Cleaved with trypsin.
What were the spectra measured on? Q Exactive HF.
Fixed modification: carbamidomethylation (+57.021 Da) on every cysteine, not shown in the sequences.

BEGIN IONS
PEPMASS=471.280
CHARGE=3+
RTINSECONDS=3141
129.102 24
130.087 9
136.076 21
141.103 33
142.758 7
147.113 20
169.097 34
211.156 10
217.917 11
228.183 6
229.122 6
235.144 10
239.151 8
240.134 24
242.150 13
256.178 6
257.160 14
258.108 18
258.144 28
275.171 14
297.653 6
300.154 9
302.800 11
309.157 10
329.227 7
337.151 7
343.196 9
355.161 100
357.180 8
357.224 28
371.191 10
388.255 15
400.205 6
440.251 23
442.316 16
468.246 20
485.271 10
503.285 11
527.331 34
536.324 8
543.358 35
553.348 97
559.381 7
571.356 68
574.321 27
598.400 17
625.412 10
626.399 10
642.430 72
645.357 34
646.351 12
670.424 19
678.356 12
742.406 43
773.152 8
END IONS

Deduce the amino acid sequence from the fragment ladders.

From precursor m/z 471.280 and charge 3+, the neutral mass comes to 1410.818 Da.

y series (read from the C-terminus; start 19.018, water plus a proton):
y1 147.113: +128.095 = K
y2 275.171: +128.058 = Q
y3 388.255: +113.084 = L/I
y4 503.285: +115.030 = D
y5 574.321: +71.036 = A
y6 645.357: +71.036 = A
y7 742.406: +97.049 = P
The last y ion falls 669.42 short of MH+, which corresponds to unidentified residues

b series from the N-terminal end, starting value H+ (1.007):
b2 256.178: +255.171 = a gap consistent with R + V
b3 357.224: +101.046 = T
b5 571.356: +214.132 = a gap consistent with L/I + T
b6 670.424: +99.068 = V

So far the sequence reads [255.171 Da]T[214.132 Da]VPAADLQK, with masses in place of the unread parts. I and L are not distinguished.

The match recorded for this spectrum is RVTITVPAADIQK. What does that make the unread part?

Gap 255.171 -> RV (255.170)
Gap 214.132 -> IT (214.132)
Peptide mass: 1410.819 Da (calculated).

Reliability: 0.99
Peaks accounted for:
147.113: y1
275.171: y2
388.255: y3
503.285: y4
574.321: y5
645.357: y6
742.406: y7
256.178: b2
357.224: b3
571.356: b5
670.424: b6
129.102: y1-H2O
130.087: y1-NH3
257.160: y2-H2O
258.144: y2-NH3
485.271: y4-H2O
239.151: b2-NH3
553.348: b5-H2O
228.183: a2
329.227: a3
543.358: a5
642.430: a6
240.134: int(PAA)
258.108: int(AAD)
300.154: int(ADI)
355.161: int(PAAD)
357.180: int(DIQ)
371.191: int(AADI)
468.246: int(PAADI)